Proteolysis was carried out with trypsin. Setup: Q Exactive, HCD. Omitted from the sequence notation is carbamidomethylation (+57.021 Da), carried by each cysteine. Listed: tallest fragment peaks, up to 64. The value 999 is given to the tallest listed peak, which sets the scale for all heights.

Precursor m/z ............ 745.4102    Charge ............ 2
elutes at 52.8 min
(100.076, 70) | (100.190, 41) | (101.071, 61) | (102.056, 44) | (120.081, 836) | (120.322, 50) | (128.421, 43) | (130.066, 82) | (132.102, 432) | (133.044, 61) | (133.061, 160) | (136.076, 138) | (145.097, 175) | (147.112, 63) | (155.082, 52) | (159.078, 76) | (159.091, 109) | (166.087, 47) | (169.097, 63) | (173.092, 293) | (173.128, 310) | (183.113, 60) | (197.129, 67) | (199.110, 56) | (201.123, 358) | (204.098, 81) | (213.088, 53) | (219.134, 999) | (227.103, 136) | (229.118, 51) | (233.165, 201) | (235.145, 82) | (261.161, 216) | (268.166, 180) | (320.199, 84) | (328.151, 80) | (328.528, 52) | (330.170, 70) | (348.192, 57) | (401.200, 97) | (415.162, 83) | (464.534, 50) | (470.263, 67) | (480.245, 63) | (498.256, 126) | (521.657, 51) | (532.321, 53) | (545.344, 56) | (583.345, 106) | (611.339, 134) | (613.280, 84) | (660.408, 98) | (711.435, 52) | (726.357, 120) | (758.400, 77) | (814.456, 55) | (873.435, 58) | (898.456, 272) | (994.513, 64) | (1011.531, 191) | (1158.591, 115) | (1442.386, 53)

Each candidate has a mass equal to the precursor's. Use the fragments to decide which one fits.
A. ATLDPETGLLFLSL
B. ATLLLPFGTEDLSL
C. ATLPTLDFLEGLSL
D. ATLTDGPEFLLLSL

ATLDPETGLLFLSL, option A. Matches among the b and y ions: 8 for A, 4 for B, 4 for C and 4 for D.

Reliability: secure, 99%
Peaks accounted for:
imm. E	102.056
imm. F	120.081
y1	132.102
a2	145.097
b2-18	155.082
int. TG	159.078
b2	173.092
y2-18	201.123
int. DP	213.088
y2	219.134
int. PE	227.103
int. LD	229.118
int. LF-28	233.165
int. LF	261.161
b3-18	268.166
int. PET	328.151
int. FLS	348.192
b4	401.200
a5	470.263
b5-18	480.245
b5	498.256
int. PETGLL	611.339
b9	898.456
b10	1011.531
b11	1158.591